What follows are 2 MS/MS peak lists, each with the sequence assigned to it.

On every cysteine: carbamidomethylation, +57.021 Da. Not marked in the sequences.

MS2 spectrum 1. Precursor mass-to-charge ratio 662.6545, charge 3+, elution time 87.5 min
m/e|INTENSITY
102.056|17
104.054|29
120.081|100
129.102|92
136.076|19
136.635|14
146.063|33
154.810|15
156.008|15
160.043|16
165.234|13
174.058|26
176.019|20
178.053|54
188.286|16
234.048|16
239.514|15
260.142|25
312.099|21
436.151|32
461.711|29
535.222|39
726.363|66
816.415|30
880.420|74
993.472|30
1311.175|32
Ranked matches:
#1 (+42.01)-MDFVMKQALGGATKDM(+15.99)GK, fairly confident, 90%
Molecular formula: C84H140N22O27S3
Error: -0.2 ppm
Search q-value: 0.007
Observed mass: 1984.942 Da
Assignments:
104.054 → M immonium
120.081 → F immonium
129.102 → y1-H2O+
146.063 → a1+
174.058 → b1+
260.142 → int. MK
436.151 → b3+
461.711 → b7++
535.222 → b4+
726.363 → y14++
816.415 → y9-CH4SO+
880.420 → y9+
993.472 → b8+

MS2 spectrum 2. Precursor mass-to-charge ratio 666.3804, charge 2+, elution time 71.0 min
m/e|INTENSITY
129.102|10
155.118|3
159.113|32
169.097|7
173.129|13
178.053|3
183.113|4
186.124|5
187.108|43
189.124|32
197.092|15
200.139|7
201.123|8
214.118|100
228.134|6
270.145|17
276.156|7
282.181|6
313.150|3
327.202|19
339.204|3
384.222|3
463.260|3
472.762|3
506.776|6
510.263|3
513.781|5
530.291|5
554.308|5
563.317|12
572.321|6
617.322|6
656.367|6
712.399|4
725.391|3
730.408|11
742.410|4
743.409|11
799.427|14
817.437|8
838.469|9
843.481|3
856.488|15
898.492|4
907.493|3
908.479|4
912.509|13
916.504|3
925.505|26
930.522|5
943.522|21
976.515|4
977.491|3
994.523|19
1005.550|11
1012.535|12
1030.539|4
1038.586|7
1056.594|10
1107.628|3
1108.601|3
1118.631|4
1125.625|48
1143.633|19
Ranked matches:
#1 VNLGGSKSISISVA, confident, 99%
Molecular formula: C57H102N16O20
Error: +0.5 ppm
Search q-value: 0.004
Observed mass: 1330.746 Da
Assignments:
159.113 → int. SV-CO
169.097 → int. SV-H2O
173.129 → int. SI-CO
183.113 → int. SI-H2O
186.124 → a2+
187.108 → int. SV
189.124 → y2+
197.092 → b2-NH3+
200.139 → int. NL-CO
201.123 → int. SI
214.118 → b2+
228.134 → int. NL
276.156 → y3+
327.202 → b3+
384.222 → b4+
463.260 → b10-H2O++
510.263 → b6-H2O+
563.317 → b12-H2O++
572.321 → b12++
656.367 → b7+
725.391 → b8-H2O+
743.409 → b8+
838.469 → b9-H2O+
856.488 → b9+
925.505 → b10-H2O+
930.522 → y10-H2O+
943.522 → b10+
1005.550 → y11+
1038.586 → b11-H2O+
1056.594 → b11+
1118.631 → y12+
1125.625 → b12-H2O+
1143.633 → b12+

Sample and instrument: Origin (species): Mus musculus. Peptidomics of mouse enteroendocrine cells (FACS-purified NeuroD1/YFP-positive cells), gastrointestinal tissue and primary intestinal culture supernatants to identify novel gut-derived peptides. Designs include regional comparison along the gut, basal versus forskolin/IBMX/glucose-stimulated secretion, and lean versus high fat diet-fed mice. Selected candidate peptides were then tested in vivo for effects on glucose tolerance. The experiment did not involve protease digestion of the sample. For these measurements the instrument was Q Exactive.